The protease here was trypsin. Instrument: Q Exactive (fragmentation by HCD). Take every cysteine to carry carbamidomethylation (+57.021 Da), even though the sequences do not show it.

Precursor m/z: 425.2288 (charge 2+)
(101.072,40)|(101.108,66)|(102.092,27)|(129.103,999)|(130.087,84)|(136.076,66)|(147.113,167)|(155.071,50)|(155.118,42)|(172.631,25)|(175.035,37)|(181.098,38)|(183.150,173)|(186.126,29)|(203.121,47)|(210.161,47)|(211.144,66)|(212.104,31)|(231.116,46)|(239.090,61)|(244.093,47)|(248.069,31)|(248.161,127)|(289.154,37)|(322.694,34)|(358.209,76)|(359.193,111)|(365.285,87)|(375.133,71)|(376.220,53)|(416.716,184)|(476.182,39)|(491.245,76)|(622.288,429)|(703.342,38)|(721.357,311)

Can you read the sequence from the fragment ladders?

The precursor m/z of 425.2288 at charge 2+ translates to a neutral mass of 848.443 Da.

y series | from C-terminus | start H2O + H+ (19.018):
y1 147.113: +128.095 = K
y2 248.161: +101.048 = T
y3 376.220: +128.059 = Q
y4 491.245: +115.025 = D
y5 622.288: +131.043 = M
y6 721.357: +99.069 = V
What is left from the last y ion to MH+: 128.09 = K

Assigned peptide KVMDQTK, theoretical mass 848.443 Da.

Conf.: near certain, 99%
Ions assigned: 147.113 y1, 248.161 y2, 376.220 y3, 491.245 y4, 622.288 y5, 721.357 y6, 703.342 b6, 129.103 y1-H2O, 130.087 y1-NH3, 358.209 y3-H2O, 359.193 y3-NH3, 210.161 b2-H2O, 211.144 b2-NH3, 101.108 a1, 416.716 p-NH3++, 203.121 int VM-CO, 231.116 int VM, 244.093 int DQ, 375.133 int MDQ, 476.182 int MDQT, 101.072 imm(Q)